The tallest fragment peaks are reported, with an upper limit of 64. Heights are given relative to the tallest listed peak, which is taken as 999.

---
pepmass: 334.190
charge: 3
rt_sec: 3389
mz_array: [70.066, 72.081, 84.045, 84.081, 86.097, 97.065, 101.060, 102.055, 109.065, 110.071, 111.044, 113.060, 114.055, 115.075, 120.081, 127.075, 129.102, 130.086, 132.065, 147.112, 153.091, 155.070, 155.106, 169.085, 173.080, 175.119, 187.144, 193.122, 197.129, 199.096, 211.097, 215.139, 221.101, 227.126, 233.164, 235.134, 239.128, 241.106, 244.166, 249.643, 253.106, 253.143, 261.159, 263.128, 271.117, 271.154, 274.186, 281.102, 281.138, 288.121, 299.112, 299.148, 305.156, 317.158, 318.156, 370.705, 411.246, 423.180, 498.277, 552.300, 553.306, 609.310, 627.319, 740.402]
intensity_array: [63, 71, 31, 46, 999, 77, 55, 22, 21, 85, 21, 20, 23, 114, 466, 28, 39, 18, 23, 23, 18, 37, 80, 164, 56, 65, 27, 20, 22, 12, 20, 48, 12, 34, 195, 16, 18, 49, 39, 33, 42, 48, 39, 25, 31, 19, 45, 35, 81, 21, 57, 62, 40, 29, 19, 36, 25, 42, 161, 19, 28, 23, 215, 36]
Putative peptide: IFLESHVR - 99%
Intensity explained: 59% | Bonds covered: 6 of 7 | Source protein: Cullin-2 (Cul2, Q9D4H8) | Location: 63-70
Identified fragments: imm V at 72.081; imm E-H2O at 84.045; imm L/I at 86.097; imm E at 102.055; imm H at 110.071; imm F at 120.081; y1 at 175.119; a2 at 233.164; y4²⁺ at 249.643; b2 at 261.159; y2 at 274.186; y5-H2O²⁺ at 305.156; y6²⁺ at 370.705; y3 at 411.246; y4 at 498.277; y5-H2O at 609.310; y5 at 627.319; y6 at 740.402

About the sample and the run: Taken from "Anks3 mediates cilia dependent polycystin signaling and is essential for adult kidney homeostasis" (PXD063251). The sample originates from Mus musculus. The sample: strain: Pkd1 flox/flox; Pax8rtTA; TetOCre; material: primary kidney cell culture; extract: anti-Anks3 immunoprecipitate, 75 kDa gel band. Enzyme used for proteolysis: trypsin. The instrument in this experiment was Q Exactive Plus.